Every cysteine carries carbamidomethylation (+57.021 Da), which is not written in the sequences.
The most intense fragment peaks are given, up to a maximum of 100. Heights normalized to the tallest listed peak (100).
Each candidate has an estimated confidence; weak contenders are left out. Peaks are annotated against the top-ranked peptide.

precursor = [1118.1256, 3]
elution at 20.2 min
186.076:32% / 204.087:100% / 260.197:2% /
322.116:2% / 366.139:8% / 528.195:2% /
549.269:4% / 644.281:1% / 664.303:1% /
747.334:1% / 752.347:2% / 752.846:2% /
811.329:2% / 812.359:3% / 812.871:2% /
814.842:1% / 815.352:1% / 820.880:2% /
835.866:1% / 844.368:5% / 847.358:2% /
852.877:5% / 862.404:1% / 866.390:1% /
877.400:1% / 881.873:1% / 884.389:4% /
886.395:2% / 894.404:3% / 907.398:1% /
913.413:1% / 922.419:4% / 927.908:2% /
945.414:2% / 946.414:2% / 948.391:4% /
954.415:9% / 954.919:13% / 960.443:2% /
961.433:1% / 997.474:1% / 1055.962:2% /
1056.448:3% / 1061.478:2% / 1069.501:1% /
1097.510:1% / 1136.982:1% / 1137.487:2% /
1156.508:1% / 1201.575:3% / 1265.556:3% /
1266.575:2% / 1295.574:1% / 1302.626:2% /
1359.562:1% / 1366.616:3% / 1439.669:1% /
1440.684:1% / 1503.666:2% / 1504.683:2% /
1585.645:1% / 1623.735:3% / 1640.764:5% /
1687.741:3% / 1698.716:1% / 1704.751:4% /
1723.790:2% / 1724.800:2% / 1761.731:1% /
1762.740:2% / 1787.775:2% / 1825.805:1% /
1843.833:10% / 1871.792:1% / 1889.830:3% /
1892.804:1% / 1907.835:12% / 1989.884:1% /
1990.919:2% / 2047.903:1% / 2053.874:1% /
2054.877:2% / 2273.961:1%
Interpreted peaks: 260.197 y(2), 549.269 y(4), 664.303 y(5), 811.329 y(6), 948.391 y(7), 1061.478 y(8), 1265.556 y(10), 1366.616 y(11), 1503.666 y(12), 752.347 y(12)++, 644.281 b(6), 894.404 b(8), 747.334 y(6)-CH4SO, 884.389 y(7)-CH4SO, 997.474 y(8)-CH4SO, 1439.669 y(12)-CH4SO, 322.116 b(3)-NH3, 877.400 b(8)-NH3, 186.076 oxonium HexNAc-H2O, 204.087 oxonium HexNAc, 366.139 oxonium HexHexNAc, 528.195 oxonium Hex2HexNAc, 852.877 Y0++, 954.415 Y1++, 1055.962 Y2++, 1136.982 Y3++, 1704.751 Y0, 1907.835 Y1, 2053.874 Y1+Fuc, 752.846 y(12)++ isotope, 954.919 Y1++ isotope, 1137.487 Y3++ isotope, 1440.684 y(12)-CH4SO isotope, 2054.877 Y1+Fuc isotope
Ranked matches:
- SN[Glycan:HexNAc5Hex3Fuc1]HTGFLHM[Oxidation]DCEIK | 0.90
Calculated mass: 3351.3528 Da
Explained intensity: 70%
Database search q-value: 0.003
Protein's organism: Homo sapiens
Observed mass: 3351.355 Da

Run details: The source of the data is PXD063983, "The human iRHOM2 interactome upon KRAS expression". Organism(s): Homo sapiens. Sample conditions: material: cells (anti-HA immunoprecipitate); genotype: HA-iRhom2 wild type; treatment: KRAS G12V expression; medium: DMEM high glucose with 10% FBS; extract: anti-HA pull-down, on-bead tryptic digest. The protease used was trypsin. The spectra come from Q Exactive, and fragmentation was by HCD.